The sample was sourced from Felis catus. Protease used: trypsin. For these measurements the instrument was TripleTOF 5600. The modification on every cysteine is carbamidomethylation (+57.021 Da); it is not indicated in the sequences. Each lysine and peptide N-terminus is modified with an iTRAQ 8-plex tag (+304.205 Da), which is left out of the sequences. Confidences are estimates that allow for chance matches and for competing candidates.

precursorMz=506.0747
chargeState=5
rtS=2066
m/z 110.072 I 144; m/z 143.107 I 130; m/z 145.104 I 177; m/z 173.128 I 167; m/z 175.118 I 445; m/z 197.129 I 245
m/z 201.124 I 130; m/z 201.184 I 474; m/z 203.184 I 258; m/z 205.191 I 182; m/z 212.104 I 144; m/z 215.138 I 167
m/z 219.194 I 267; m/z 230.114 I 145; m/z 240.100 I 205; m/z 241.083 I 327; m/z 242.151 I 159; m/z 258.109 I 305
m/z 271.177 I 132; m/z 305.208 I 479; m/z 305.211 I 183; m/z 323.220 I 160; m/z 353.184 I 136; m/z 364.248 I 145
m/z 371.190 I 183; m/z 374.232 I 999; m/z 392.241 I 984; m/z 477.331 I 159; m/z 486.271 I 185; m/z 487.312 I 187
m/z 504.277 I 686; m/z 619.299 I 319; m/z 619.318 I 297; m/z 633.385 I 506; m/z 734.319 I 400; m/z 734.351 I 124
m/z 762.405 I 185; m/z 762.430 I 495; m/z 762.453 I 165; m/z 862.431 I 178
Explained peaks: 173.128 -> internal SL-CO; 175.118 -> y1; 201.124 -> internal SL; 230.114 -> internal QE-CO; 242.151 -> internal IQ; 258.109 -> internal QE; 271.177 -> y2-NH3; 305.211 -> cleaved tag; 353.184 -> internal IQE-H2O; 364.248 -> a1; 371.190 -> internal IQE; 392.241 -> b1; 477.331 -> a2; 486.271 -> y4-H2O; 487.312 -> b2-H2O; 504.277 -> y4; 619.299 -> y5; 633.385 -> b3; 734.319 -> y6; 762.405 -> y10(2+); 762.430 -> b4
Matches:
#1 SIQEIQELDKDDESLR (confident)
Mods: only the fixed ones; Elemental formula: C93[13C]14H180N28[15N]2O39; Mass error: -2.5 ppm; Intensity explained: 55%; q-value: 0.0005; Organism: Felis catus; Residues whose order the peaks leave open: I2-Q3, I5-Q6, E7-K10, E13-L15